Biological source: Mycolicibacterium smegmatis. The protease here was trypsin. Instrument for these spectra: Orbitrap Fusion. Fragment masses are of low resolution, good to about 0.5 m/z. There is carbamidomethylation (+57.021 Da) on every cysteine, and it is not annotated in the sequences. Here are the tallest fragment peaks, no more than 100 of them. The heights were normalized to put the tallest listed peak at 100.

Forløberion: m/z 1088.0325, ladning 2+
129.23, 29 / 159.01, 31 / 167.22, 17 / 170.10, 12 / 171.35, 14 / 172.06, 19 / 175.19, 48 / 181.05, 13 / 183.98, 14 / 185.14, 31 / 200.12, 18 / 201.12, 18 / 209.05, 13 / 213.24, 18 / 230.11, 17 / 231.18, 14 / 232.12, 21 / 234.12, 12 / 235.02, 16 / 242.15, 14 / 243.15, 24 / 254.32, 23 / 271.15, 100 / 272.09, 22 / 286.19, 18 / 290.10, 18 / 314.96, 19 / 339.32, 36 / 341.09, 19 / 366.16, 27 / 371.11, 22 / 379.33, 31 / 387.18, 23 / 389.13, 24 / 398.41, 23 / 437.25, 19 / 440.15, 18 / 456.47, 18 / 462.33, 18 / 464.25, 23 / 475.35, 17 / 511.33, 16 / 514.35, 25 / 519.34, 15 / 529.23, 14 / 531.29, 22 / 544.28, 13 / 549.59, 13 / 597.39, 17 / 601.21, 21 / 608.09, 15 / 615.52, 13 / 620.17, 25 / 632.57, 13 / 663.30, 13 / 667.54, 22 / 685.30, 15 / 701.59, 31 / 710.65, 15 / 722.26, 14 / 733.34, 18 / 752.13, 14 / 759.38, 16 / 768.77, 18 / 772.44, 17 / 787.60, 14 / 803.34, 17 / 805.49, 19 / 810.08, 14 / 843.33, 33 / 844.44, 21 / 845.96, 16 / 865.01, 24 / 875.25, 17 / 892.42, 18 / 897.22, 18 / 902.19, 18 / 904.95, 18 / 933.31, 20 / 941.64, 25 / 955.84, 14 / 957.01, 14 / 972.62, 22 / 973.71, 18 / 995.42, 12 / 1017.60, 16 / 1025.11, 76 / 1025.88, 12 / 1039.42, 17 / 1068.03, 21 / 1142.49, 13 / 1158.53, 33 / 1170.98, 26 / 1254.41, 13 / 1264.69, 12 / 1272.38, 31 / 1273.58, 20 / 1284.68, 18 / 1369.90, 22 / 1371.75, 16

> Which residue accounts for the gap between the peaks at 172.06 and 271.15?
gap=99.09; residue=valine (V); residue mass=99.07

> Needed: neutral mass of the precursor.
The expression (m/z − 1.00728) × 2 evaluates to 2174.050 Da.

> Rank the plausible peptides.
NGVLYAGEVNWEAAGLGGQNR - 0.99

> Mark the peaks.
b3 at 271.15, y1 at 175.19, y11 at 1158.53, y9 at 843.33, y12 at 1272.38, y7 at 701.59, imm. W at 159.01, b4-H2O at 366.16, a3 at 243.15, y5 at 531.29, y10 at 972.62, b6-NH3 at 601.21, y9 iso1 at 844.44, y12 iso1 at 1273.58, b2 at 172.06, y8 at 772.44, y13 at 1371.75, b10 at 1017.60, a5 at 519.34, b5-H2O at 529.23

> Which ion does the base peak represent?
The signal at m/z 271.15 is annotated b3: the first 3 residues (NGV), charge 1+.

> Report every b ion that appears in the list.
b2, b3 and b10.